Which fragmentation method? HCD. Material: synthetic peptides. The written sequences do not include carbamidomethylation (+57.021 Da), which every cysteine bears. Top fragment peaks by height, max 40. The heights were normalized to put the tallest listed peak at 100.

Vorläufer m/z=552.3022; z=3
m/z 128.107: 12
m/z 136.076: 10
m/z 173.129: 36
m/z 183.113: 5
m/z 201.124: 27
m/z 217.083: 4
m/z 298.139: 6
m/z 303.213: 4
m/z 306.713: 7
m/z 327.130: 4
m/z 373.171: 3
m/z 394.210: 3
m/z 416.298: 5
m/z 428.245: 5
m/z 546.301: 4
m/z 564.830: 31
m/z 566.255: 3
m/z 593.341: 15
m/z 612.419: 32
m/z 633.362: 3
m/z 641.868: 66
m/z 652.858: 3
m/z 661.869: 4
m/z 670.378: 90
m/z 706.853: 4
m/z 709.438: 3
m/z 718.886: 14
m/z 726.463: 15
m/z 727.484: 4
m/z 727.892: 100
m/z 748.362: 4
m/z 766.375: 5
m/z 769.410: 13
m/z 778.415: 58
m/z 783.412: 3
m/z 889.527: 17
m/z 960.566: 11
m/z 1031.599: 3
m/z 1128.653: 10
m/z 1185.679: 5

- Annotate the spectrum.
  y2+ +RK 303.213, y3+ +L 416.298, y5+ +PV 612.419, y5++ 306.713, y6+ +N 726.463, y7+ +Y 889.527, y8+ +A 960.566, y9+ +A 1031.599, y10+ +P 1128.653, y10++ 564.830, y11+ +G 1185.679, y11++ 593.341, y12++ +P 641.868, y13++ +G 670.378, y14++ +D 727.892, y15++ +T 778.415, b2+ +VT 201.124, b4+ +DG 373.171, b9+ 766.375, y6-NH3+ 709.438, y13-NH3++ 661.869, y14-H2O++ 718.886, y15-H2O++ 769.410, b2-H2O+ 183.113, b3-H2O+ 298.139, b9-H2O+ 748.362, a2+ 173.129, p-H2O+++ 546.301, internal TD 217.083, internal DGPG 327.130, internal PGPAA 394.210, immonium Y 136.076

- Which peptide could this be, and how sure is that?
  VTDGPGPAAYNPVLRK (high)

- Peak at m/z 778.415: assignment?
  Peak m/z 778.415 -> y15++: the last 15 residues (TDGPGPAAYNPVLRK), charge 2+.